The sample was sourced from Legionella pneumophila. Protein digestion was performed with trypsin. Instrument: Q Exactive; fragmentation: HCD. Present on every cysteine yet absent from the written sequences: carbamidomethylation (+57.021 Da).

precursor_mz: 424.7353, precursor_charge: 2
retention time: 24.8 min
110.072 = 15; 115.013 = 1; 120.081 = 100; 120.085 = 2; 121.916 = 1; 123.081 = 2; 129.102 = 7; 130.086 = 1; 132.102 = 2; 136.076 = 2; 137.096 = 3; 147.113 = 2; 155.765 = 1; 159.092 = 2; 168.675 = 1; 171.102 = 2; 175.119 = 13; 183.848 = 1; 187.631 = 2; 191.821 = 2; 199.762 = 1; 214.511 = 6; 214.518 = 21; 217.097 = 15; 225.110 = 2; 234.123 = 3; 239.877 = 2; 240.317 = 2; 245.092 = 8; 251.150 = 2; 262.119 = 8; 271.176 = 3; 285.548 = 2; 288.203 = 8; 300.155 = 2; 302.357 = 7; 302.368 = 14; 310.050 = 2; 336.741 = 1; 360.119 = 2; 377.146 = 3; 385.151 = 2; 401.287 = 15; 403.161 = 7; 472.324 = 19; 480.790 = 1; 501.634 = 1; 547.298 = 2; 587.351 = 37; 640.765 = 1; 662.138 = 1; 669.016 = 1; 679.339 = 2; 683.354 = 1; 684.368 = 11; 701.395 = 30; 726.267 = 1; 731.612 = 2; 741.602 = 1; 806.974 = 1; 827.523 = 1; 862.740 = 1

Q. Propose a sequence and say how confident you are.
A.
- FNDAILR (confidence 99%)

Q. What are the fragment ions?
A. imm F = 120.081 | y1 = 175.119 | a2 = 234.123 | b2-NH3 = 245.092 | b2 = 262.119 | y2-NH3 = 271.176 | y2 = 288.203 | internal DAI = 300.155 | b3-NH3 = 360.119 | b3 = 377.146 | y3 = 401.287 | y4 = 472.324 | y5 = 587.351 | y6-NH3 = 684.368 | y6 = 701.395

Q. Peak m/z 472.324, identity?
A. m/z 472.324 is assigned as y4, that is, the last 4 residues (AILR), charge 1+.

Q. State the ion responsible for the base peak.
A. m/z: 120.081 | Ion: imm F | Description: the immonium ion of phenylalanine

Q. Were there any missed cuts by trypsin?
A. Missed sites: 0.